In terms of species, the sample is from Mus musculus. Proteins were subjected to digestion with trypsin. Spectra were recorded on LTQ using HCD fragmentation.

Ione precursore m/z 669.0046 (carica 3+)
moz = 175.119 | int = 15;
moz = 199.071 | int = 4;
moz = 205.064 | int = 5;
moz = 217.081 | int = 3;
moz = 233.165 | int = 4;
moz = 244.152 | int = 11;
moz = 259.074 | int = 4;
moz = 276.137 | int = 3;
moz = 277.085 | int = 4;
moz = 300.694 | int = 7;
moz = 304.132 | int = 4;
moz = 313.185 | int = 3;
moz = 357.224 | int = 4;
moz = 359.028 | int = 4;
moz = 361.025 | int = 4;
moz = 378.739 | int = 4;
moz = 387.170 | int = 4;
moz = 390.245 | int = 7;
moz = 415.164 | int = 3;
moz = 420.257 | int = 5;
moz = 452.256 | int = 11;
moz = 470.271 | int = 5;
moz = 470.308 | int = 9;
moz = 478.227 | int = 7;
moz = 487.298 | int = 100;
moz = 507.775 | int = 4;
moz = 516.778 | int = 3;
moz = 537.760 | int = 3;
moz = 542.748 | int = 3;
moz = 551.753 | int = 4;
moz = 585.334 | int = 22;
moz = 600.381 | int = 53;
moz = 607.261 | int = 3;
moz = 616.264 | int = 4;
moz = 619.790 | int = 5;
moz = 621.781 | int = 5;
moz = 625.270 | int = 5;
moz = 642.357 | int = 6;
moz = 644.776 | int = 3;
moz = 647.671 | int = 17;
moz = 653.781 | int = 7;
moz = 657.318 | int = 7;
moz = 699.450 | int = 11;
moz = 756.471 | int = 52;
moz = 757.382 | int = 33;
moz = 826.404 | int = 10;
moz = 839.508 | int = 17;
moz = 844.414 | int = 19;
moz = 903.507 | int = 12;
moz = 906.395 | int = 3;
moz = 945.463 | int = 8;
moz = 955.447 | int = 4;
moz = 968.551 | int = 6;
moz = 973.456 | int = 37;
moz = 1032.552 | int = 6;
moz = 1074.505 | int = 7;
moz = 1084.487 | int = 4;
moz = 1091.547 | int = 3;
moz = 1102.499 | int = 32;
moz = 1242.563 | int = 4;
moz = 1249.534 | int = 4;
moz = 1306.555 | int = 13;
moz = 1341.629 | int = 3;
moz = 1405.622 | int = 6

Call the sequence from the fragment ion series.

The precursor appears at m/z 669.0046 with charge 3+; its neutral mass is 2003.992 Da.

y-ion series, C-terminus onward, starting at 19.018 (water plus a proton):
y1 175.119: +156.101 = R
y3 390.245: +215.126 = a gap (could be K + S, in either order)
y4 487.298: +97.053 = P
y5 600.381: +113.083 = L/I
y6 699.450: +99.069 = V
y7 756.471: +57.021 = G
y8 903.507: +147.036 = M(+15.99)
y9 1032.552: +129.045 = E
The last y ion falls 972.45 short of MH+, which corresponds to a gap, left open

Series: b; read from: N-terminus; start: a proton (1.007):
b? 357.224: +356.217 = a gap, left open
b? 470.308: +113.084 = L/I
b? 585.334: +115.026 = D
b? 642.357: +57.023 = G
b? 757.382: +115.025 = D
b? 844.414: +87.032 = S
b? 973.456: +129.042 = E
b? 1102.499: +129.043 = E
b? 1249.534: +147.035 = M(+15.99)
b? 1306.555: +57.021 = G
b? 1405.622: +99.067 = V

Sequence with mass gaps: <356.217>LDGDSEEM[Oxidation]GVLP<215.126>R. Mass does not tell L from I, so L stands for either.

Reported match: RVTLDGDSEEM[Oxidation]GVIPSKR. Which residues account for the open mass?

- RVT: calculated 356.217, observed 356.217
- SK: calculated 215.127, observed 215.126
Total: 2003.995 Da calculated, 2003.992 Da from the precursor.

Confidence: confident
Ion assignments:
* 175.119 = y1
* 199.071 = int SE-H2O
* 205.064 = int M[Oxidation]G
* 217.081 = int SE
* 244.152 = y4^2
* 259.074 = int EM[Oxidation]-H2O
* 277.085 = int EM[Oxidation]
* 300.694 = y5^2
* 304.132 = int M[Oxidation]GV
* 313.185 = int PSK
* 357.224 = b3
* 378.739 = y7^2
* 390.245 = y3
* 420.257 = y8-CH4SO^2
* 452.256 = y8^2
* 470.271 = y4-NH3
* 470.308 = b4
* 478.227 = b9-H2O^2
* 487.298 = y4
* 507.775 = y9-H2O^2
* 516.778 = y9^2
* 542.748 = b10-H2O^2
* 551.753 = b10^2
* 585.334 = b5
* 600.381 = y5
* 616.264 = b11-H2O^2
* 625.270 = b11^2
* 642.357 = b6
* 644.776 = b12-H2O^2
* 647.671 = parent-CH4SO^3
* 653.781 = b12^2
* 699.450 = y6
* 756.471 = y7
* 757.382 = b7
* 826.404 = b8-H2O
* 839.508 = y8-CH4SO
* 844.414 = b8
* 903.507 = y8
* 945.463 = a9
* 955.447 = b9-H2O
* 968.551 = y9-CH4SO
* 973.456 = b9
* 1032.552 = y9
* 1074.505 = a10
* 1084.487 = b10-H2O
* 1102.499 = b10
* 1242.563 = b12-CH4SO
* 1249.534 = b11
* 1306.555 = b12
* 1341.629 = b13-CH4SO
* 1405.622 = b13